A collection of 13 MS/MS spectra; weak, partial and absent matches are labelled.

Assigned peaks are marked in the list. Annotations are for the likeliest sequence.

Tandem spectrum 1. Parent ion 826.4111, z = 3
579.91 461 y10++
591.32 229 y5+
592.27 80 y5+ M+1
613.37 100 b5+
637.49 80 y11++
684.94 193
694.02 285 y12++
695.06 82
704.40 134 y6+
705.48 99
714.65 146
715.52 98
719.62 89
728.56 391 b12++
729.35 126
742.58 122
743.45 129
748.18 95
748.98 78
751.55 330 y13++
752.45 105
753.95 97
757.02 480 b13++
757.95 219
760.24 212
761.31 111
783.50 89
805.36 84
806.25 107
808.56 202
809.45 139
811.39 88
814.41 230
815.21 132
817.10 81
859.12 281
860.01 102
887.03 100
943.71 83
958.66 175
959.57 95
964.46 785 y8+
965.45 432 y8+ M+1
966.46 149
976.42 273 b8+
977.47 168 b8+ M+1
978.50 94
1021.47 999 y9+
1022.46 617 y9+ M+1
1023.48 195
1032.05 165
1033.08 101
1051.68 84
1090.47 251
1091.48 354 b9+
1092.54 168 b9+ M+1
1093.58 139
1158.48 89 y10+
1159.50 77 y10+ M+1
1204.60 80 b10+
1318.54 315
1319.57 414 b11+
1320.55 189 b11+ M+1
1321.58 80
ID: RIETLFTN(+0.98)DLDHGPYISETVR
Confidence in the match: 0.90
Could also be: none found
Formula: C109H169N29O37

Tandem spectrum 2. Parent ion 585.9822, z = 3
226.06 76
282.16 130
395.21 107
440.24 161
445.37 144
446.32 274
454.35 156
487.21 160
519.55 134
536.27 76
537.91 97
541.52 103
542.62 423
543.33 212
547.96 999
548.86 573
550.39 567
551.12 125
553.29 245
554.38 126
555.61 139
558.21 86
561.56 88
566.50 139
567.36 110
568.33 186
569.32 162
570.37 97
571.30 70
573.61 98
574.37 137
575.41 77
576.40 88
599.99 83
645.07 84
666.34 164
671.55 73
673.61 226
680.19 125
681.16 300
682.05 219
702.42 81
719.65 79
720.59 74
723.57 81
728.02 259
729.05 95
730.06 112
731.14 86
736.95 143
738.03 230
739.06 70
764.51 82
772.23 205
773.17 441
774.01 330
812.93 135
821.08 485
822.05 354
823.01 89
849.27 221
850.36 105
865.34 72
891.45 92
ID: unassigned

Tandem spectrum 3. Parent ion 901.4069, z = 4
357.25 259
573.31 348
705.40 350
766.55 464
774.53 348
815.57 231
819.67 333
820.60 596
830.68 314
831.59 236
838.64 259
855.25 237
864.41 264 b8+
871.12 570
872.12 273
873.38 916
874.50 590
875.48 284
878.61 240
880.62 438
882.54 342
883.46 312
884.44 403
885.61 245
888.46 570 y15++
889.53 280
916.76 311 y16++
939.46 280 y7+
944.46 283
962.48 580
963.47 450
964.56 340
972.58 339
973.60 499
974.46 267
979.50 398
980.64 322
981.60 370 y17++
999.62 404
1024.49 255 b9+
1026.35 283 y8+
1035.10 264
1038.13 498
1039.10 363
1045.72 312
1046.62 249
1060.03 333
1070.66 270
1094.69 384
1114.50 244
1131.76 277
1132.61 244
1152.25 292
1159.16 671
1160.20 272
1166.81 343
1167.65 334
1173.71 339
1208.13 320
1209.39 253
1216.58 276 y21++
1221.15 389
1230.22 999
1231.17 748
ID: VTNLTDYGC(+57.02)FVEIEEGVEGLVH(+15.99)VSEM(+15.99)DWTNK
Confidence in the match: 0.20
Could also be: VTNLTDYGC(+57.02)FVEIEEGVEGLVH(+15.99)VSEMDW(+15.99)TNK (0.05); something unlisted (0.75)
Localization is not certain.

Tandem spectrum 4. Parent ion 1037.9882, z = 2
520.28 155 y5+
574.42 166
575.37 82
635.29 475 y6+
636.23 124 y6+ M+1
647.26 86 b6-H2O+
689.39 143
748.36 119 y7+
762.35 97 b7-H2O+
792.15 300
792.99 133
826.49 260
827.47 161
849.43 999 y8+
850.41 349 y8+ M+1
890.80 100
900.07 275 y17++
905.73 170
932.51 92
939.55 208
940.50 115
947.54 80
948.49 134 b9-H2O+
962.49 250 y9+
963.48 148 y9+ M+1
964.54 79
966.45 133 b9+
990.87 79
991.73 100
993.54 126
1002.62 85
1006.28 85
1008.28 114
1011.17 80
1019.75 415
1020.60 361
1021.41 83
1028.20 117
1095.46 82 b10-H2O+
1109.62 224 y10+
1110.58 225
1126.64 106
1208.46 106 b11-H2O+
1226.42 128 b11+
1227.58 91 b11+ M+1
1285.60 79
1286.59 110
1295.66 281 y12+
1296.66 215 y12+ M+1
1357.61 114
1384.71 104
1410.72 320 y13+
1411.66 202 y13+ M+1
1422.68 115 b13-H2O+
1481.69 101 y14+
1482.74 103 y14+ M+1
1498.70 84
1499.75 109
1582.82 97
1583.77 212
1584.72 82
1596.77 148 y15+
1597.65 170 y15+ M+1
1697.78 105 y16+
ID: LYTTN(+0.98)ADGEFITIDTASNK
Confidence in the match: 0.75
Could also be: something unlisted (0.25)

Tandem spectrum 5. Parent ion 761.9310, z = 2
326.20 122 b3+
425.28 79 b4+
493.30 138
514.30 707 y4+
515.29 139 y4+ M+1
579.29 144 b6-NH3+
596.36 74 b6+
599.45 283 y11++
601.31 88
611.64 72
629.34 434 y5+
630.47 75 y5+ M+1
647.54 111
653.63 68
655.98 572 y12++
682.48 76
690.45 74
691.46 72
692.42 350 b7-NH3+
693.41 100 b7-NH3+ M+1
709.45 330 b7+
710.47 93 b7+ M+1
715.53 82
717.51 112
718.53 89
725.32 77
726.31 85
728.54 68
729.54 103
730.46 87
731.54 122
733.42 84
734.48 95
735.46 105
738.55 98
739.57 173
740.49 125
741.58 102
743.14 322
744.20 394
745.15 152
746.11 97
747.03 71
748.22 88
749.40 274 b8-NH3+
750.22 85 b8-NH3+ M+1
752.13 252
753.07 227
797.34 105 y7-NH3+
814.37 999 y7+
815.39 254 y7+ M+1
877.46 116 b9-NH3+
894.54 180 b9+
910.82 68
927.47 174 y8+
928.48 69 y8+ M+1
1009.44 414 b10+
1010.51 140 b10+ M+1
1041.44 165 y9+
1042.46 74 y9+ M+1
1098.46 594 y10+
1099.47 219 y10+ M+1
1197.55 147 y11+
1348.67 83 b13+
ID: VILVGNLGQDPE(+14.02)VR
Confidence in the match: 0.80
Could also be: VIIVGNLGQDPE(+14.02)VR (0.05); something unlisted (0.15)
I/L variants: identical fragment masses.

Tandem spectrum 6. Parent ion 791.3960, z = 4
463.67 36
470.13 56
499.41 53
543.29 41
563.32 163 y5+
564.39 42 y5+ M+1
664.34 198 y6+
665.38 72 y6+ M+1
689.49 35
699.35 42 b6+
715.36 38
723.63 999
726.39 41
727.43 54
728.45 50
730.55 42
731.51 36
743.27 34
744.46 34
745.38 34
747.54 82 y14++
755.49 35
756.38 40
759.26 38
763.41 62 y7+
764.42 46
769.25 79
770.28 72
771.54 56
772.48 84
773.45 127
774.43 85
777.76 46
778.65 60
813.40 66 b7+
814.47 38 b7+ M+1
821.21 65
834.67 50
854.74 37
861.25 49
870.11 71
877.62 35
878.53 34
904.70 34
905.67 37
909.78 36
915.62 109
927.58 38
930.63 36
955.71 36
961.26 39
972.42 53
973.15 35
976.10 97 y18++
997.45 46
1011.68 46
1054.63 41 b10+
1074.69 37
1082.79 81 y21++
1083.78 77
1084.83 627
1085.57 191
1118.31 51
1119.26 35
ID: NLEITQNLAGGVENTLAAVLDC(+57.02)TVTPM(+15.99)GSR picked at isotope +2
Confidence in the match: 0.70
Could also be: NLEITQNLAGGVENTLAAVLDC(+57.02)TVTP(+15.99)MGSR picked at isotope +2 (0.15)
Localization is not certain.

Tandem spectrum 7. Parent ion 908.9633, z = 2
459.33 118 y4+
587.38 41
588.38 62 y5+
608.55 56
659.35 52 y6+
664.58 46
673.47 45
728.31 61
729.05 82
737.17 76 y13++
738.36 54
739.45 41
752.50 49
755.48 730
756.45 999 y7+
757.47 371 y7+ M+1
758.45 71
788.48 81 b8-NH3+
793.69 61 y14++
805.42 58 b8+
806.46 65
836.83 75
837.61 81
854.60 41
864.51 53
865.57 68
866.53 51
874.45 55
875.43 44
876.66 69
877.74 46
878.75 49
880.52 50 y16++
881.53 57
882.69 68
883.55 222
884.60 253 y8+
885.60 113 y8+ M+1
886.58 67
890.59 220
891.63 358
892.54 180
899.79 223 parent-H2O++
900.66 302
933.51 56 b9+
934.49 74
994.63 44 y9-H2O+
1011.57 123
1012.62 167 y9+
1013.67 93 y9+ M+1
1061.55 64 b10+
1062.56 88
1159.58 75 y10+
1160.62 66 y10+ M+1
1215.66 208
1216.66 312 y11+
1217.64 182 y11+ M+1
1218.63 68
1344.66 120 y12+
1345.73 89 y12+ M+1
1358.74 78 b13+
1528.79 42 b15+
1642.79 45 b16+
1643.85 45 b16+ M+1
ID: GSSLQQGFQKPAQ(+0.98)AVNR
Confidence in the match: 0.55
Could also be: GSSLQQ(+0.98)GFQKPAQAVNR (0.25); GSSLQQGFQ(+0.98)KPAQAVNR (0.10)
Localization is not certain.

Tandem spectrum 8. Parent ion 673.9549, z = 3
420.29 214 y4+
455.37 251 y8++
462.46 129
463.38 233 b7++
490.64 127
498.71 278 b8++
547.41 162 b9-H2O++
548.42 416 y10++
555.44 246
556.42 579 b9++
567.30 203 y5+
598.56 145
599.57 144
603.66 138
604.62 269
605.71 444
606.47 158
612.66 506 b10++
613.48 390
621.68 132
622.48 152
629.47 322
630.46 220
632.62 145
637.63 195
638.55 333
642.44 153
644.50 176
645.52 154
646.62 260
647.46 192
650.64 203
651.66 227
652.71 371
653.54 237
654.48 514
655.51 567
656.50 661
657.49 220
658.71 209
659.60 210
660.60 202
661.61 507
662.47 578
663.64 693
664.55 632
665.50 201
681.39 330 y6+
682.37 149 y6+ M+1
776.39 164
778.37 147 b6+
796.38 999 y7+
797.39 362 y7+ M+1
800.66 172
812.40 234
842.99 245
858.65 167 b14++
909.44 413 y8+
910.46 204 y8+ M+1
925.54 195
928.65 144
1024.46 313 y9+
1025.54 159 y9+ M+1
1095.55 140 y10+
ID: YRP(+15.99)ETDM(+15.99)ADLDNFDSAK
Confidence in the match: 0.65
Could also be: something unlisted (0.35)

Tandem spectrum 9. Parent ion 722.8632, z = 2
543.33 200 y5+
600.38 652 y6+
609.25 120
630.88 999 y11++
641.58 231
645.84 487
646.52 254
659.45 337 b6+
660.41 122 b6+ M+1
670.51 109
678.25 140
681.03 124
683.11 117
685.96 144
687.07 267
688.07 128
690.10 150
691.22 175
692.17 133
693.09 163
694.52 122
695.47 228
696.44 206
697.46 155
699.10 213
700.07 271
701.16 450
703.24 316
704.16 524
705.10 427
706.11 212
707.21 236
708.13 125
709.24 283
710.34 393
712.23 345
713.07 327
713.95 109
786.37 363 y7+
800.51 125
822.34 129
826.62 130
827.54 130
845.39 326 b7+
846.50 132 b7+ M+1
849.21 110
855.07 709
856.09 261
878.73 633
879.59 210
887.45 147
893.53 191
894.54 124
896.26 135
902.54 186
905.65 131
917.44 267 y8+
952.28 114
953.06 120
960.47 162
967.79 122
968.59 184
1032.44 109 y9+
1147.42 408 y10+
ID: ALLN(+0.98)DMWGPGLTR
Confidence in the match: 0.99
Could also be: none found
Formula: C64H101N17O19S

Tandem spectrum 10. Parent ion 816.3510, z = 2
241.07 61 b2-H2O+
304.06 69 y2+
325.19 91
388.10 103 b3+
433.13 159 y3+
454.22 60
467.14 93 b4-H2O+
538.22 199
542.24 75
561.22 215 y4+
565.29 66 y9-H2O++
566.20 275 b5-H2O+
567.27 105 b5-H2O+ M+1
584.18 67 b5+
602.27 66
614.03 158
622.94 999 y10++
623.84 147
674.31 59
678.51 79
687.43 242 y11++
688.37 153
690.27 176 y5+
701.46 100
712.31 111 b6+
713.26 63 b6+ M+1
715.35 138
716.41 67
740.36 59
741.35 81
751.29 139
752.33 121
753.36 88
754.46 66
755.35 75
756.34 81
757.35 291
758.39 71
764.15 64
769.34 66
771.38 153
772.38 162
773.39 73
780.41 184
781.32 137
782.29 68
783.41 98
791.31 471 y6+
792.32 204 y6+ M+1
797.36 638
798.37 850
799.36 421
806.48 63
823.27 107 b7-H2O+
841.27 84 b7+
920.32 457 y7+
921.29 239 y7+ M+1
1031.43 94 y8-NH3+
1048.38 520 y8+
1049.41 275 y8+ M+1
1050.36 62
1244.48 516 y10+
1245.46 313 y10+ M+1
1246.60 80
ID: EEQ(+0.98)PVQETEQEER
Confidence in the match: 0.99
Could also be: none found
Formula: C65H102N18O31

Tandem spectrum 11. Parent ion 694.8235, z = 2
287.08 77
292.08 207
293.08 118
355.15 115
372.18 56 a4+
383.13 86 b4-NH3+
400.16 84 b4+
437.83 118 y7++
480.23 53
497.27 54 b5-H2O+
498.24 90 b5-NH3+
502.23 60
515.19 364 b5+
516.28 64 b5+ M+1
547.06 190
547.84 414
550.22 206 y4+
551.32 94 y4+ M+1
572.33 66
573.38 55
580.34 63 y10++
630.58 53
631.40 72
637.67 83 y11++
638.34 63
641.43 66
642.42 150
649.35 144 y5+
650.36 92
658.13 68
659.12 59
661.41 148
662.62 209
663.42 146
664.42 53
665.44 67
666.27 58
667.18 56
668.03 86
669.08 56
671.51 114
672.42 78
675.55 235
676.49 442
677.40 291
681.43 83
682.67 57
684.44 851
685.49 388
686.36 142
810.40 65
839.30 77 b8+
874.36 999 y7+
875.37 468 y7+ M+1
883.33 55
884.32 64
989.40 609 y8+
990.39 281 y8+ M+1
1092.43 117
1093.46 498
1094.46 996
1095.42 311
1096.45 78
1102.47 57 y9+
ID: NN(+0.98)GIDPQVM(+15.99)VER
Confidence in the match: 0.95
Could also be: none found
Formula: C56H93N17O22S

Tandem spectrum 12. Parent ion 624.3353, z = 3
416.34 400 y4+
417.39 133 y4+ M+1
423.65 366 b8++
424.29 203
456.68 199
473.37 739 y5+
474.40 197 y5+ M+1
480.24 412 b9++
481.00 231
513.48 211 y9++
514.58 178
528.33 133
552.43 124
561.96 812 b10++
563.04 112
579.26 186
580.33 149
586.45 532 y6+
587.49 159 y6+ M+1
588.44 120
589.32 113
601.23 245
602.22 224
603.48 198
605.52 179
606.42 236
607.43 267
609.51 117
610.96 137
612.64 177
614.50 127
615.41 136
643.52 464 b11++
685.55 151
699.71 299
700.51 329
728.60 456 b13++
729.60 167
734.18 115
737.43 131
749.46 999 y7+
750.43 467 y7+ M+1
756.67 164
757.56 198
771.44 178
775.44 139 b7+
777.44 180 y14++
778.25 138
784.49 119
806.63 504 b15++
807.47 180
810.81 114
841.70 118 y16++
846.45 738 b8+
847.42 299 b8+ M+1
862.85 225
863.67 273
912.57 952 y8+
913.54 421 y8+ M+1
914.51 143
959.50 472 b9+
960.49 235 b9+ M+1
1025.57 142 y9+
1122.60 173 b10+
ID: (+26.02)-YAGLSEQALYYIGGVIK
Confidence in the match: 0.40
Could also be: something unlisted (0.60)

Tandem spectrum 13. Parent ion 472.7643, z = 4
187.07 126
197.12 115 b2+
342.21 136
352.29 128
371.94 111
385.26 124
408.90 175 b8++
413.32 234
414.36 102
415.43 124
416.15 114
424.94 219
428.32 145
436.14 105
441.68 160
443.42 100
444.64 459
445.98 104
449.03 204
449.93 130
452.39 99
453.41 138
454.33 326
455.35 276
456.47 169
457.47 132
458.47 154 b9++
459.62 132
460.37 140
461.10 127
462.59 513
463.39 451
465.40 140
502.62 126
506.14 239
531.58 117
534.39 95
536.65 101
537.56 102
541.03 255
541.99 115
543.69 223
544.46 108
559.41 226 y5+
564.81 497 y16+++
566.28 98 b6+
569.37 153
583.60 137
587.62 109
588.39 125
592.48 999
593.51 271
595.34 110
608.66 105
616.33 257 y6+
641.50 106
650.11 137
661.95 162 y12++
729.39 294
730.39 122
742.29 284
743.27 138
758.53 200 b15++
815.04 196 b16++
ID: (+26.02)-LGAAQVHLVYGHGGELLK
Confidence in the match: 0.60
Could also be: something unlisted (0.40)

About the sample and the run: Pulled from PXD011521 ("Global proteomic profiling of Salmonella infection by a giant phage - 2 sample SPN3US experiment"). The proteins had been digested by trypsin. These spectra were measured on LTQ Orbitrap Velos. Fragments were measured at unit resolution, so match them within 0.5 m/z.